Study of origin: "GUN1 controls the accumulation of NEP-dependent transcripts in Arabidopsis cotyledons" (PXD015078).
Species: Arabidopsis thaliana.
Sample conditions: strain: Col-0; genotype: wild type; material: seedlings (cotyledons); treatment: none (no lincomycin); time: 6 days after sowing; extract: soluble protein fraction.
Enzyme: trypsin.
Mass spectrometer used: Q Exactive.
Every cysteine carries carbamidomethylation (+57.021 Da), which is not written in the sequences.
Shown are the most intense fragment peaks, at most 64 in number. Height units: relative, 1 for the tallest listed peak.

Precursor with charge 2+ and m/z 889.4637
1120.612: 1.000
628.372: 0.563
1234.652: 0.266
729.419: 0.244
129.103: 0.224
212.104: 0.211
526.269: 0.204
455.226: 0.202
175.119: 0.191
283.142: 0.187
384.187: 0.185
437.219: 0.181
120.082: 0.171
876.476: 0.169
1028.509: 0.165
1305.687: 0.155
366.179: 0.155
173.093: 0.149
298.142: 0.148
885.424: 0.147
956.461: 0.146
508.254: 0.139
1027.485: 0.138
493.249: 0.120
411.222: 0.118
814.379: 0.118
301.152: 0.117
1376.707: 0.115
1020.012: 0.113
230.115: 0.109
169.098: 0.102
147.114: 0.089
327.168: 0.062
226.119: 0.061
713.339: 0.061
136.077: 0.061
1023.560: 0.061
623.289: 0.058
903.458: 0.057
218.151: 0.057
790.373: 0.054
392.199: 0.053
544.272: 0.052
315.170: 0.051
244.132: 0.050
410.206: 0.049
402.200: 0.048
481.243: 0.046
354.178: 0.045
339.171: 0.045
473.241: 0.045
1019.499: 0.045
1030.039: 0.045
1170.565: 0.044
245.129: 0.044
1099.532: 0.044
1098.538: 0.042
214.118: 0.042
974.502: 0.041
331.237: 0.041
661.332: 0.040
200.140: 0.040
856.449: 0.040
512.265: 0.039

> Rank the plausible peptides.
GATATAANPFFTPAEIAK - 0.99

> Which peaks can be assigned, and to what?
m/z 1120.612: y10
m/z 628.372: y6
m/z 1234.652: y11
m/z 729.419: y7
m/z 129.103: y1-H2O
m/z 212.104: b3-H2O
m/z 526.269: b7-H2O
m/z 455.226: b6-H2O
m/z 283.142: b4-H2O
m/z 384.187: b5-H2O
m/z 120.082: imm(F)
m/z 876.476: y8
m/z 1305.687: y12
m/z 173.093: internal-AT
m/z 298.142: internal-PAE
m/z 885.424: b10-NH3
m/z 493.249: internal-PFFT
m/z 301.152: b4
m/z 1376.707: y13
m/z 230.115: b3
m/z 169.098: internal-PA
m/z 147.114: y1
m/z 226.119: internal-ATA-H2O
m/z 1023.560: y9
m/z 218.151: y2
m/z 392.199: internal-PFF
m/z 544.272: b7
m/z 315.170: internal-ATAA
m/z 244.132: internal-ATA
m/z 402.200: b5
m/z 354.178: internal-AANP
m/z 473.241: b6
m/z 245.129: internal-PF
m/z 331.237: y3
m/z 200.140: y2-H2O